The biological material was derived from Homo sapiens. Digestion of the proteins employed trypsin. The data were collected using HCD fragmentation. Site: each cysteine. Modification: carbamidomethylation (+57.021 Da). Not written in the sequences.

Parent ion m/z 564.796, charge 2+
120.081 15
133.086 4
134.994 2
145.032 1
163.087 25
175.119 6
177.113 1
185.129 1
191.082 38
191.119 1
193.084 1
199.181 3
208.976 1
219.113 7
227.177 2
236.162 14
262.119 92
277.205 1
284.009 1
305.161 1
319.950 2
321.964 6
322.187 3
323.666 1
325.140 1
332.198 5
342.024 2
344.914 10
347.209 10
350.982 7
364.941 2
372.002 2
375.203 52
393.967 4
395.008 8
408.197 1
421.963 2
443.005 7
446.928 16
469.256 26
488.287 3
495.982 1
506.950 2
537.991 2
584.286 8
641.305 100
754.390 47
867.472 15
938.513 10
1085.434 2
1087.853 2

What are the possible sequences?
(carb)-FALLGDFFR, probability 99%

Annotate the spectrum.
- y5, 641.305
- b2, 262.119
- b3, 375.203
- y6, 754.390
- b1, 191.082
- y3, 469.256
- a1, 163.087
- y7, 867.472
- Imm-F, 120.081
- a3, 347.209
- y8, 938.513
- y4, 584.286
- y1, 175.119
- y2, 322.187
- b4, 488.287
- internal LL-CO, 199.181
- internal LL, 227.177
- y2-NH3, 305.161
- internal AL, 185.129

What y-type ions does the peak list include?
y1, y2, y3, y4, y5, y6, y7 and y8.